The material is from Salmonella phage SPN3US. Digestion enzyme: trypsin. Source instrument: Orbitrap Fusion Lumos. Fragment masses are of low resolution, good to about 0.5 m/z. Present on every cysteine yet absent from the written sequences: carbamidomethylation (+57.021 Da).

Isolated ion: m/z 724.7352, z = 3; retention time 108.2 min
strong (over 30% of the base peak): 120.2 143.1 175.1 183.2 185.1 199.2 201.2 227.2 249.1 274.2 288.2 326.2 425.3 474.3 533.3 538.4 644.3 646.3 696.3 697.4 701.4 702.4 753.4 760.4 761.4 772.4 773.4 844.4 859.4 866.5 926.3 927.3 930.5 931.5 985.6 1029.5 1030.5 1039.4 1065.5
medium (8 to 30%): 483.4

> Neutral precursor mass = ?
2171.184 Da, i.e. (m/z − 1.00728) × 3.

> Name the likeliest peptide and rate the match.
AAVENPELGLINNWLLHIR (near certain)

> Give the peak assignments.
175.1: y(1)+; 288.2: y(2)+; 425.3: y(3)+; 538.4: y(4)+; 1065.5: y(8)+; 646.3: y(10)++; 844.4: y(14)++; 701.4: y(18)+++; 143.1: b(2)+

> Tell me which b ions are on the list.
b2.

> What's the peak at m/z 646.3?
That peak, m/z 646.3, is y(10)++: the last 10 residues (LINNWLLHIR), charge 2+.

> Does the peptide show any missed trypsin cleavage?
No.